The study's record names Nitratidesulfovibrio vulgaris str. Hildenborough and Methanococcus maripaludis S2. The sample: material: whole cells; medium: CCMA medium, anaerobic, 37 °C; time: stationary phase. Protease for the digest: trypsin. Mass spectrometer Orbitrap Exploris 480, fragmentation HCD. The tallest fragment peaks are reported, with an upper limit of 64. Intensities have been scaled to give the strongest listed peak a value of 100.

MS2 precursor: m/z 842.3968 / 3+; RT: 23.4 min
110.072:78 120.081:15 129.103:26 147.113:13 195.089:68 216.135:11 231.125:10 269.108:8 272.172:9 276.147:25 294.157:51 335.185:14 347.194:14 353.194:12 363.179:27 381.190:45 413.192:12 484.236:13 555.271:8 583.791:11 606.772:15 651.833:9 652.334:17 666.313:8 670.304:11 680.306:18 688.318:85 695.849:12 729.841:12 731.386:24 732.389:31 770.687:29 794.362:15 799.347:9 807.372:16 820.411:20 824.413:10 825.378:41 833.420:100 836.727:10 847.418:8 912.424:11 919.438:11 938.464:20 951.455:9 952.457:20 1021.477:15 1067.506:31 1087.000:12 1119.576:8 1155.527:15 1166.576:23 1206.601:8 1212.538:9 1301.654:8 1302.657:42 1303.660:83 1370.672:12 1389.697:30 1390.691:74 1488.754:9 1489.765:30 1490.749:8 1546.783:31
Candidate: SKHMADEINEGFVEIHPEDAEK (0.99)
PTMs: none; Chemical formula: C108H165N29O39S; Calculated monoisotopic mass: 2524.1540 Da; Matched intensity: 41%; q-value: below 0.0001; Protein: F420-dependent formate dehydrogenase 1 subunit alpha (fdhA1, Q6LXQ1); Protein's organism: Methanococcus maripaludis; Neutral mass: 2524.169 Da
Annotated peaks: 688.318 y6, 110.072 imm. H, 825.378 y7, 1067.506 y9, 770.687 y20^3, 129.103 y1-H2O, 1166.576 y10, 938.464 y8, 680.306 b12^2, 794.362 b14^2, 1021.477 y18^2, 606.772 b11^2, 120.081 imm. F, 347.194 y3, 335.185 b3-H2O, 484.236 b4, 147.113 y1, 353.194 b3, 729.841 b13^2, 1370.672 y12, 1087.000 y19^2, 413.192 y7^2, 912.424 b8, 216.135 b2, 919.438 b16^2, 670.304 b6, 583.791 y10^2, 836.727 p-NH3^3, 799.347 b7, 1212.538 b11, 555.271 b5
Likely interfering peptide: HGVSPSGTIDWATTPR [z=2] - 195.089 b2, 272.172 y2, 294.157 b3, 381.190 b4, 731.386 y6, 951.455 b10, 1301.654 y12